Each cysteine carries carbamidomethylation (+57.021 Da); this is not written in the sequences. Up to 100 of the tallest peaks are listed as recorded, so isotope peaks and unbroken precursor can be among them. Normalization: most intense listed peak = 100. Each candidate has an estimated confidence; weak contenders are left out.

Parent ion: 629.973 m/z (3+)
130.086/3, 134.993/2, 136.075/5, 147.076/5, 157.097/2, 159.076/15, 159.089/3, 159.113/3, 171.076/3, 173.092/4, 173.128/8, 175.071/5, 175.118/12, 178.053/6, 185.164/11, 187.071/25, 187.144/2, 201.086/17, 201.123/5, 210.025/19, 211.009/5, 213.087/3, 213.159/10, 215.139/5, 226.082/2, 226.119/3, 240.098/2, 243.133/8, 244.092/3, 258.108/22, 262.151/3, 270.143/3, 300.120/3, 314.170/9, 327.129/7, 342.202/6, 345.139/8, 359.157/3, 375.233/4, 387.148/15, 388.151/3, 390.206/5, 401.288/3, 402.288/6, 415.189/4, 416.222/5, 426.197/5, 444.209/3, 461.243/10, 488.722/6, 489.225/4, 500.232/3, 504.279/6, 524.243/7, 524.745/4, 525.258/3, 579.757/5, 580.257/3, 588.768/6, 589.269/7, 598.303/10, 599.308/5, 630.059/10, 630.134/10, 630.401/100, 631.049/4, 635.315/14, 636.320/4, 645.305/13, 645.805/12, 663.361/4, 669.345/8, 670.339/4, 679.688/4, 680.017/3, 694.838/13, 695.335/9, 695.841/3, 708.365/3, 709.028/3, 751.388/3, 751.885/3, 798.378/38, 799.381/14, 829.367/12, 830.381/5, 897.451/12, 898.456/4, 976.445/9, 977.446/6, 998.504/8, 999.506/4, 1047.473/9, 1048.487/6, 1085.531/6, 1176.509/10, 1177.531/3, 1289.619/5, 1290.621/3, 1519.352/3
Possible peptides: {"DAAEIVLEAFCAHASQR": "confident, 99%"}
Chemical formula: C80H126N24O27S; Theoretical neutral mass: 1886.8945 Da; Matched intensity: 40%; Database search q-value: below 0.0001; Measured neutral mass: 1886.897 Da; Residues whose order the peaks leave open: D1-A2, S15-Q16
Labelled peaks:
ion	m/z
a2	159.076
y1	175.118
b2	187.071
b3-H2O	240.098
b3	258.108
int(AEI)	314.170
int(EIV)	342.202
a4	359.157
b4	387.148
b4 13C	388.151
y3	390.206
y7^2	415.189
y4	461.243
y8^2	488.722
y8^2 13C	489.225
b5	500.232
y9^2	524.243
y9^2 13C	524.745
y10-H2O^2	579.757
y10-H2O^2 13C	580.257
y10^2	588.768
y10^2 13C	589.269
y5	598.303
y5 13C	599.308
y11^2	645.305
y11^2 13C	645.805
y6	669.345
y12^2	694.838
y12^2 13C	695.335
y12^2 13C2	695.841
y13^2	751.388
y13^2 13C	751.885
y7	829.367
y8	976.445
y8 13C	977.446
y9	1047.473
y10	1176.509
y11	1289.619
y11 13C	1290.621

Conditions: Species in the dataset: Homo sapiens and Mus musculus. Protein digestion was performed with trypsin. Source instrument: Q Exactive.